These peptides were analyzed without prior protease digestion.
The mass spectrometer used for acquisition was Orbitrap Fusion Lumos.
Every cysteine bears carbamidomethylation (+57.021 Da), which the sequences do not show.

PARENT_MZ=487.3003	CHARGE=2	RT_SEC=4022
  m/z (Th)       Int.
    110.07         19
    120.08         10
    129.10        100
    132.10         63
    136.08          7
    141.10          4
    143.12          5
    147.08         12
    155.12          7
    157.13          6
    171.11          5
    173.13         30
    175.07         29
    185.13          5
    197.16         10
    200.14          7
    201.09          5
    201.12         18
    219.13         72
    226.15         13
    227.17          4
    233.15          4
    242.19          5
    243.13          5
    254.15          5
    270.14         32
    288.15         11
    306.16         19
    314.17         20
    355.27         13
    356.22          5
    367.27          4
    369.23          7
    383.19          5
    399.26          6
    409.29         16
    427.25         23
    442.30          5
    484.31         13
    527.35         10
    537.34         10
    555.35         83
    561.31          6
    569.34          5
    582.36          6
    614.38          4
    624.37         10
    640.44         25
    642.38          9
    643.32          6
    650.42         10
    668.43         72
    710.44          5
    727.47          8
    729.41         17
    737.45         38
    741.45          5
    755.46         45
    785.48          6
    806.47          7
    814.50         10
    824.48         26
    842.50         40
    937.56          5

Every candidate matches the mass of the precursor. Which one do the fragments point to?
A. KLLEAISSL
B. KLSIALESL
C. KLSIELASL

KLLEAISSL, candidate A.

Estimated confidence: 99%
Peak identities: 132.10 [y1], 147.08 [internal SS-CO], 157.13 [internal AI-CO], 175.07 [internal SS], 185.13 [internal AI], 201.09 [internal EA], 201.12 [y2-H2O], 219.13 [y2], 227.17 [internal LL], 242.19 [b2], 243.13 [internal LE], 288.15 [y3-H2O], 306.16 [y3], 314.17 [internal LEA], 355.27 [b3], 356.22 [internal LLE], 369.23 [b7-H2O^2], 427.25 [internal LLEA], 484.31 [b4], 527.35 [a5], 537.34 [b5-H2O], 555.35 [b5], 640.44 [a6], 650.42 [b6-H2O], 668.43 [b6], 727.47 [a7], 737.45 [b7-H2O], 755.46 [b7], 814.50 [a8], 824.48 [b8-H2O], 842.50 [b8]